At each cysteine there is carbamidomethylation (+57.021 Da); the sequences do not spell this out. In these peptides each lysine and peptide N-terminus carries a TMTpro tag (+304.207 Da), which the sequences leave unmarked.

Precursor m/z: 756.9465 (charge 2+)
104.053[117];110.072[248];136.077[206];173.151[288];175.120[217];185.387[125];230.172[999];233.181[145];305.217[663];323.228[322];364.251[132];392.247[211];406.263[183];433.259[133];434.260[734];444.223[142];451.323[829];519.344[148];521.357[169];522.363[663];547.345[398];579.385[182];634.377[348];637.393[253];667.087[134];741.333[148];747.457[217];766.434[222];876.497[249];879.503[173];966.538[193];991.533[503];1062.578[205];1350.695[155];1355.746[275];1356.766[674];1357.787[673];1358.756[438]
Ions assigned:
451.323 → y_1 +K
522.363 → y_2 +A
637.393 → y_3 +D
766.434 → y_4 +E
879.503 → y_5 +I
966.538 → y_6 +S
434.260 → b_1 +E
547.345 → b_2 +I
634.377 → b_3 +S
747.457 → b_4 +I
876.497 → b_5 +E
991.533 → b_6 +D
1062.578 → b_7 +A
406.263 → a_1
519.344 → a_2
305.217 → whole tag
Leading candidate: EISIEDAK, probability 99%
Mods: only the fixed ones
Elemental formula: C54[13C]14H115N11[15N]4O22
Error: +6.1 ppm
Explained intensity: 49%
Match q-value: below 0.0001
From protein: Ryanodine receptor 2 (Ryr2, E9Q401)
Location: 1868-1875
Measured neutral mass: 1511.878 Da
Residues whose order the peaks leave open: none

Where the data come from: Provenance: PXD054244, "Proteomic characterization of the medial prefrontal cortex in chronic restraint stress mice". Taxonomy: Mus musculus. Chronic restraint stress was used to model depression in mice, and proteins of the medial prefrontal cortex were compared between stressed and control mice by TMT-labelled quantitative proteomics. Differential proteins were analysed for functional enrichment, pointing to synaptic function, autophagy and Wnt2b/beta-catenin signalling. Sample conditions: material: medial prefrontal cortex. The enzyme used for digestion was trypsin. MS used: Orbitrap Fusion Lumos.